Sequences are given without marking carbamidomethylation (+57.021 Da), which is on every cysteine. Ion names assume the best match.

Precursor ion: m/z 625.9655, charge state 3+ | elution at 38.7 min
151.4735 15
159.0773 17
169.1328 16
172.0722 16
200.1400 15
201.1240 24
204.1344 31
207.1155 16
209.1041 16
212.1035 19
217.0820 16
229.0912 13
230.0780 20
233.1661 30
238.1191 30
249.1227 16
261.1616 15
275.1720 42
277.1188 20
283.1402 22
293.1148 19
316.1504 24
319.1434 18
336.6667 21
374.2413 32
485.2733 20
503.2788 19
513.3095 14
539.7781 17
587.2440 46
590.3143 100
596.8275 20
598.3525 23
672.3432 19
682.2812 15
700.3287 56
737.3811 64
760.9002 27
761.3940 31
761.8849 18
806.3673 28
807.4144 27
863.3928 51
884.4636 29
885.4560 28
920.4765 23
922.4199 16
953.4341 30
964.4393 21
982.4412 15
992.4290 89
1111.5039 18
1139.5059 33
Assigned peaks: 204.1344 [y2 +GK] | 275.1720 [y3 +A] | 374.2413 [y4 +V] | 503.2788 [y5 +E] | 590.3143 [y6 +S] | 737.3811 [y7 +F] | 884.4636 [y8 +F] | 587.2440 [b5] | 700.3287 [b6 +I] | 863.3928 [b7 +Y] | 992.4290 [b8 +E] | 1139.5059 [b9 +F] | 485.2733 [y5-H2O] | 159.0773 [a2] | 964.4393 [a8] | 1111.5039 [a9] | 217.0820 [internal SE] | 249.1227 [internal EF-CO] | 277.1188 [internal EF] | 293.1148 [internal YE] | 316.1504 [internal SEV]
First choice: ADERDIYEFFSEVAGK (0.99)
Elemental formula: C84H122N20O29 | Monoisotopic mass: 1874.8687 Da | Precursor mass error: +3.2 ppm | Share of listed intensity explained: 54% | Bonds covered: 10 of 15 | Observed mass: 1874.875 Da

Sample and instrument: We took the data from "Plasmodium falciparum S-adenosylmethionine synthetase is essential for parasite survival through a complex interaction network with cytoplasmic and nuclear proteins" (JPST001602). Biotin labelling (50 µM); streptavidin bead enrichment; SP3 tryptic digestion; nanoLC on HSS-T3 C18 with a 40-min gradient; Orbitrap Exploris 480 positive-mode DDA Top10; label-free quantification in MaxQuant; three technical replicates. The peptides come from proteins digested with trypsin. Fragmentation by HCD.